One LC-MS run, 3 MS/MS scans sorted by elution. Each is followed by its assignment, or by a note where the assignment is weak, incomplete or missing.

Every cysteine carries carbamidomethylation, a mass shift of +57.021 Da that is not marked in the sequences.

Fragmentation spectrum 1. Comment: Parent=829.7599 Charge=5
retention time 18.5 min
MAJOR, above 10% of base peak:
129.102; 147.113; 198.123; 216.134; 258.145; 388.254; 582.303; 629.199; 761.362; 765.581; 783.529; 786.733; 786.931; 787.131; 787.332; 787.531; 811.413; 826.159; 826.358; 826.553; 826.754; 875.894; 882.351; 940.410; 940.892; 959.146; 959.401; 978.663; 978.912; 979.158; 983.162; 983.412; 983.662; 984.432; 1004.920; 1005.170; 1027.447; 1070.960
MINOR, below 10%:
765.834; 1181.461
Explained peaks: 129.102 = y1-H2O, 147.113 = y1, 198.123 = b2-H2O, 216.134 = b2, 258.145 = y2-NH3, 388.254 = y3, 582.303 = y10++, 629.199 = internal-PGDEDD, 761.362 = y14++, 786.733 = y36^5, 786.931 = y36^5 isotope, 787.131 = y36^5 2nd isotope, 787.332 = y36^5 3rd isotope, 826.159 = parent-H2O^5, 826.358 = parent-NH3^5, 826.553 = parent-NH3^5 isotope, 826.754 = parent-NH3^5 2nd isotope, 875.894 = y17++, 940.410 = y18++, 1027.447 = y20++, 1070.960 = y21++
Proposed sequence: KSPGDEDDKDCKEEENKSSSEGGDAGN(deam)DTRNTTSDLQK
Match confidence: 0.45
Could also be: KSPGDEDDKDCKEEENKSSSEGGDAGNDTRN(deam)TTSDLQK (0.10); another sequence or form (0.45)

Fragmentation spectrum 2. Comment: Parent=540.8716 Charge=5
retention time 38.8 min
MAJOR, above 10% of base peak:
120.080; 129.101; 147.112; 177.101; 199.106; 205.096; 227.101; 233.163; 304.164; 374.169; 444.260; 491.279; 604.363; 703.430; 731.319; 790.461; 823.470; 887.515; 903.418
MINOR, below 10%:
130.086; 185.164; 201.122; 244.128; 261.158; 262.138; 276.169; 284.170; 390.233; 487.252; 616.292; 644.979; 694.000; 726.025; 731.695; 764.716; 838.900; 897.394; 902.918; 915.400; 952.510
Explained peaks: 120.080 = Imm-F, 129.101 = y1-H2O, 130.086 = y1-NH3, 147.112 = y1, 177.101 = a2, 205.096 = b2, 233.163 = internal-LF-CO, 244.128 = internal-DK, 261.158 = internal-LF, 262.138 = y6+++, 276.169 = internal-FK, 284.170 = y2, 304.164 = internal-GFV, 644.979 = y16+++, 694.000 = y17+++, 731.695 = y18+++, 764.716 = y19+++, 902.918 = y15++, 903.418 = y15++ isotope
Proposed sequence: GFGFVLFKESESVDKVM(ox)DQKEHK
Match confidence: 0.90
Molecular formula: C121H186N30O38S | Calculated monoisotopic mass: 2699.3265 Da | Order not fixed by the main ion series: G1-F2, G3-F4, E9-M17, D18-E21

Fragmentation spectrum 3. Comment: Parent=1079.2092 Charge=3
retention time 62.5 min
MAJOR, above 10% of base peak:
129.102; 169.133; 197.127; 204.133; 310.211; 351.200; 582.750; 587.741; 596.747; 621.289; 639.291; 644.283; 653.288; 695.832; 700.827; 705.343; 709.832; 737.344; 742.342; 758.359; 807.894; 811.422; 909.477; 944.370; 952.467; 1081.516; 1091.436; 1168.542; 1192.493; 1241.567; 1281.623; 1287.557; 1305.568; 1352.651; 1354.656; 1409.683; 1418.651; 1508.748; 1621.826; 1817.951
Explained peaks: 129.102 = y1-H2O, 169.133 = internal-PV-CO, 197.127 = internal-PV, 204.133 = y2, 310.211 = internal-IPV, 351.200 = y3, 587.741 = b10-H2O++, 596.747 = b10++, 644.283 = b11-H2O++, 653.288 = b11++, 700.827 = b12-H2O++, 705.343 = y13++, 709.832 = b12++, 737.344 = y6, 758.359 = b13++, 807.894 = b14++, 811.422 = y15++, 909.477 = y17++, 944.370 = b8, 952.467 = y8, 1081.516 = y9, 1091.436 = b9, 1168.542 = y10, 1192.493 = b10, 1241.567 = b11-CH4SO, 1281.623 = y11, 1287.557 = b11-H2O, 1305.568 = b11, 1352.651 = y12, 1354.656 = b12-CH4SO, 1409.683 = y13, 1418.651 = b12, 1508.748 = y14, 1621.826 = y15, 1817.951 = y17
Proposed sequence: AM(ox)ESHKDEFTIIPVLVGALSESKEQEFGK
Match confidence: 0.99
Molecular formula: C143H227N35O48S | Calculated monoisotopic mass: 3234.6118 Da | Order not fixed by the main ion series: A1-E8, S22-K23, E24-E26, G28-K29

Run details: The sample originates from Homo sapiens. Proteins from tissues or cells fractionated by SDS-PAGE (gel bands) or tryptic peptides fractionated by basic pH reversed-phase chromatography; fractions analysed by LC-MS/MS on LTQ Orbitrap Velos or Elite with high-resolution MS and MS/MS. Sample conditions: clinical group: histologically normal; time: fetal; material: heart; extract: basic reversed-phase peptide fractionation; method: basic reversed-phase fractionation, LTQ Orbitrap Elite; fraction: 19. Cleavage enzyme: trypsin. Fragmented by HCD.